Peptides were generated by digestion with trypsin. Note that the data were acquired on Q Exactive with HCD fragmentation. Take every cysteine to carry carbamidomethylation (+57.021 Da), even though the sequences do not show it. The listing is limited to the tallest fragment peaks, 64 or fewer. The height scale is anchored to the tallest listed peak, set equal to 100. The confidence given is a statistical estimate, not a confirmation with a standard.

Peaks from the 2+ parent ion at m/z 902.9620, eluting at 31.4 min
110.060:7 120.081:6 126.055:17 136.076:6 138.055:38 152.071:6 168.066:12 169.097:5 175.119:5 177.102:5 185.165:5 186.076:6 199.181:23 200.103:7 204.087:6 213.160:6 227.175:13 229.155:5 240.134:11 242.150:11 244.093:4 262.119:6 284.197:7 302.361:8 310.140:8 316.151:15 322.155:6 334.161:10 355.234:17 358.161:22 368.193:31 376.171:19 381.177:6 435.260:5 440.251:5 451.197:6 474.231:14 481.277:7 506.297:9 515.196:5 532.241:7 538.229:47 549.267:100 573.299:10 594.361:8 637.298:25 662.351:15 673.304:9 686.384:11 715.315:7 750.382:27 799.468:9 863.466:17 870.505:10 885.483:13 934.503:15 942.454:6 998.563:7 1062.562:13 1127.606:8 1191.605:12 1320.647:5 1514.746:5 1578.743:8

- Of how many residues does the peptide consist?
  16 residues in total.

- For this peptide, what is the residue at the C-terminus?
  Arginine, written R.

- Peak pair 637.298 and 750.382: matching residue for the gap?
  The residue matching the gap of 113.084 is leucine or isoleucine (L/I), residue mass 113.084.

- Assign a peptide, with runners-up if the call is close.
  ILGSNEEQALLVSEM[Oxidation]R
Match probability: 99%

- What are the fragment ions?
  y1 (175.119), a2 (199.181), b2 (227.175), b3 (284.197), internal VSE (316.151), y2 (322.155), y3 (451.197), y4-CH4SO (474.231), y4 (538.229), y5-CH4SO (573.299), y5 (637.298), y6-CH4SO (686.384), y6 (750.382), y7-CH4SO (799.468), y7 (863.466), y8-CH4SO (870.505), y8 (934.503), b9 (942.454), y9-CH4SO (998.563), y9 (1062.562), y10-CH4SO (1127.606), y10 (1191.605), y11 (1320.647), y14-CH4SO (1514.746), y14 (1578.743)

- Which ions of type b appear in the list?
  b2, b3 and b9.

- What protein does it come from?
  LPS-assembly lipoprotein LptE (lptE, A0A2S6EZ63), residues 134 to 149.